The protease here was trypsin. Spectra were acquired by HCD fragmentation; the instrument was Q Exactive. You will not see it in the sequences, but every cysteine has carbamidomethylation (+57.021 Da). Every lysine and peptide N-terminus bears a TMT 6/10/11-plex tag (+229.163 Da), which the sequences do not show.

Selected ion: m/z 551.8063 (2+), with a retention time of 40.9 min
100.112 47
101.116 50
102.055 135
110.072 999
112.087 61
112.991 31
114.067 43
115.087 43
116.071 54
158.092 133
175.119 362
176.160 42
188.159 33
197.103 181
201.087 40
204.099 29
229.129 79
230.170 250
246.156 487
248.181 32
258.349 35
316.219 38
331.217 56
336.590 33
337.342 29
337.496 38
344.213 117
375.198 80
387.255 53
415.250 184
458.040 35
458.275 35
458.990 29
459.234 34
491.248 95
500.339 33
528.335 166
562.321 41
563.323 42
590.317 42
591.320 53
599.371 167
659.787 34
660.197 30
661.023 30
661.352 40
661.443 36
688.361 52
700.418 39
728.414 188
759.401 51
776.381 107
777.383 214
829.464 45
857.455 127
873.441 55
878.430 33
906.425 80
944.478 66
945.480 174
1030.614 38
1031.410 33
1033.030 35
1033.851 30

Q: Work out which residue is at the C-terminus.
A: It is arginine (R).

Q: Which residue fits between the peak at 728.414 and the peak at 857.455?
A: Observed difference: 129.041. Matching residue: glutamate (E). Residue mass: 129.043.

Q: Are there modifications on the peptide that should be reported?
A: None.

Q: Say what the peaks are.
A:
102.06  imm. E
112.09  imm. R-NH3
158.09  y1-NH3
175.12  y1
229.13  y2-NH3
230.17  intact tag
246.16  y2
316.22  a1
344.21  b1
375.20  y3
387.26  a2
415.25  b2
500.34  a3
528.34  b3
599.37  b4
688.36  y6
700.42  a5
728.41  b5
759.40  y7
829.46  a6
857.46  b6

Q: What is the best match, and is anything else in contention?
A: NALAEEAR - 0.99

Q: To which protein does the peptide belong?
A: Uveal autoantigen with coiled-coil domains and ankyrin repeats (Uaca, Q8CGB3), residues 1050 to 1057.

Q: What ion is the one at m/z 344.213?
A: The identity of the m/z 344.213 peak is b1: the first residue (N), charge 1+.